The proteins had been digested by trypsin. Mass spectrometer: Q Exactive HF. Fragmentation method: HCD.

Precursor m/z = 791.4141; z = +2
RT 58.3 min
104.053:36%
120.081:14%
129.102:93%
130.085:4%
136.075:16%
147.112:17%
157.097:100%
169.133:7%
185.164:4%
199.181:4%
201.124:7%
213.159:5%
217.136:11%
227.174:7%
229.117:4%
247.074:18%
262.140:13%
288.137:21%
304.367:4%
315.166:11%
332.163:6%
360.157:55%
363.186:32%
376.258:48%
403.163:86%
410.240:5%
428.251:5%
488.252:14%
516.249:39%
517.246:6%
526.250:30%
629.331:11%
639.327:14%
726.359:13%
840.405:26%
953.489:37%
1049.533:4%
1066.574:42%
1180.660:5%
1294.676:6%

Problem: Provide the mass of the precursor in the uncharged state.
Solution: 1580.814 Da, from (m/z − 1.00728) × 2.

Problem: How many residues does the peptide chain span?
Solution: It has 13 residues.

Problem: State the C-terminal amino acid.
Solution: Lysine, symbol K.

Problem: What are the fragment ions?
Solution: y1 +K at 147.112; y2 +D at 262.140; y3 +T at 363.186; y4 +Y at 526.250; y5 +L at 639.327; y6 +S at 726.359; y7 +N at 840.405; y8 +I at 953.489; y9 +I at 1066.574; y11 +DI at 1294.676; b1 +(carb)-L at 157.097; b2 +M at 288.137; b3 +D at 403.163; b4 +I at 516.249; b5 +I at 629.331; y1-NH3 at 130.085; a1 at 129.102; a4 at 488.252; internal II-CO at 199.181; internal SL at 201.124; internal II at 227.174; internal DI at 229.117; internal MD at 247.074; internal INS at 315.166; internal MDI at 360.157; internal IINS at 428.251; immonium M at 104.053; immonium Y at 136.075

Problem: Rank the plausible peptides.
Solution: (carb)-LMDIIINSLYTDK (very likely)

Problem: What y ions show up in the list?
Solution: y1, y2, y3, y4, y5, y6, y7, y8, y9 and y11.

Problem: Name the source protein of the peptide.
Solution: Histidine kinase/HSP90-like ATPase domain-containing protein (PCOR1329_LOCUS67706, A0ABN9WIJ9, Prorocentrum cordatum), residues 60 to 72; the same sequence is also encoded elsewhere (other genes: 1).